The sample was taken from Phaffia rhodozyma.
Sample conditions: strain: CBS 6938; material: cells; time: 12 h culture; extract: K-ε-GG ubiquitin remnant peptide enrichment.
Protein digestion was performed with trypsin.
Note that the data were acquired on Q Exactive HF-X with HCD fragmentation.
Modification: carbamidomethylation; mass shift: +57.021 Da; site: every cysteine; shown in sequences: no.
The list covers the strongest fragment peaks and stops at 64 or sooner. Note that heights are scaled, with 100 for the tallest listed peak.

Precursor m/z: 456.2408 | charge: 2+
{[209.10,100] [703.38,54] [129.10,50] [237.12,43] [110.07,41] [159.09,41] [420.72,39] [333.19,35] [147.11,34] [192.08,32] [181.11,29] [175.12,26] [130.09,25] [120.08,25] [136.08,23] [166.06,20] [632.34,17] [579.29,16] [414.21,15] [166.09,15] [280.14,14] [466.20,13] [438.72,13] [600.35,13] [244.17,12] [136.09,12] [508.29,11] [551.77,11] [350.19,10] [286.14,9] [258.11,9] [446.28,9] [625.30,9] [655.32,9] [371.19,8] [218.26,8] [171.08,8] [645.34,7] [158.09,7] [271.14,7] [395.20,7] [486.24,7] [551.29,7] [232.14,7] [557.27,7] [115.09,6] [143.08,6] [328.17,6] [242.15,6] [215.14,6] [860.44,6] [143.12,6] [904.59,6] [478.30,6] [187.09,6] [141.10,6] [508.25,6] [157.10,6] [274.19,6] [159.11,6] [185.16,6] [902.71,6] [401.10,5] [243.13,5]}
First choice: AHAGELWK, high, 99%
Formula: C42H62N12O11
Calculated mass: 910.4661 Da
Precursor error: +1.0 ppm
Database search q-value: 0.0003
Protein: Uncharacterized protein (A0A0F7SML0)
Location: 357-364
Residues whose order the peaks leave open: G4-E5
Explained peaks: {"H immonium": 110.07, "y1-H2O": 129.10, "y1-NH3": 130.09, "y1": 147.11, "W immonium": 159.09, "a2": 181.11, "b2": 209.10, "int(EL-CO)": 215.14, "int(EL)": 243.13, "int(AGE)": 258.11, "b3": 280.14, "y2": 333.19, "int(AGEL)": 371.19, "y7²⁺": 420.72, "y3": 446.28, "b5": 466.20, "int(GELW)": 486.24, "a6": 551.29, "b6": 579.29, "y5": 632.34, "y6": 703.38}